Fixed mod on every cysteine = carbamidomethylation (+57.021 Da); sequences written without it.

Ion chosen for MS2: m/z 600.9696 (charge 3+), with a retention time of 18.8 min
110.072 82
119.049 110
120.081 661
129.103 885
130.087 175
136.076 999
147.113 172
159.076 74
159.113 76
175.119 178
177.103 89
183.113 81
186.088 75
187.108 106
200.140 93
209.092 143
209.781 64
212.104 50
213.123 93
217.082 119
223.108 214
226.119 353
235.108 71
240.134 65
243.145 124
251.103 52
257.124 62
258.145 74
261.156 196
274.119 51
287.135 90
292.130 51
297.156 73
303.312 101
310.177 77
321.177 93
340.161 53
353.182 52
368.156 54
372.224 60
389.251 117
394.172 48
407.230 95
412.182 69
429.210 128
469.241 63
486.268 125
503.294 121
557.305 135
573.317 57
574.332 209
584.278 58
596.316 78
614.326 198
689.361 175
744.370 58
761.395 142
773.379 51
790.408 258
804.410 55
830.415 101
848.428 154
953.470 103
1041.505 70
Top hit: KTGQAAGFSYTDANKNK (prob. 99%)
Modified residues: none | Elemental formula: C77H121N23O27 | Cleavages seen: 12 of 16 | Protein: Cytochrome c, somatic (Cycs, P62897)
Explained peaks:
m/z 147.113: y1
m/z 261.156: y2
m/z 389.251: y3
m/z 503.294: y4
m/z 574.332: y5
m/z 689.361: y6
m/z 790.408: y7
m/z 953.470: y8
m/z 486.268: b5
m/z 557.305: b6
m/z 614.326: b7
m/z 761.395: b8
m/z 848.428: b9
m/z 129.103: y1-H2O
m/z 130.087: y1-NH3
m/z 243.145: y2-H2O
m/z 372.224: y3-NH3
m/z 773.379: y7-NH3
m/z 213.123: b2-NH3
m/z 469.241: b5-NH3
m/z 596.316: b7-H2O
m/z 744.370: b8-NH3
m/z 830.415: b9-H2O
m/z 159.076: TG internal
m/z 186.088: GQ internal
m/z 217.082: TD internal
m/z 223.108: SY-CO internal
m/z 235.108: FS internal
m/z 251.103: SY internal
m/z 257.124: GQA internal
m/z 274.119: GFS-H2O internal
m/z 287.135: TGQ internal
m/z 292.130: GFS internal
m/z 429.210: DANK internal
m/z 120.081: imm(F)
m/z 136.076: imm(Y)

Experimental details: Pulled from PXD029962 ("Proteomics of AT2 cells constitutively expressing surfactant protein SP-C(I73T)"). The sample analysed here came from Mus musculus. Experimental condition: strain: C57BL/6J; material: isolated lung alveolar type 2 cells; genotype: wild type (WT/CreERT). Proteolysis was carried out with trypsin. Instrument and fragmentation method: Q Exactive HF, HCD.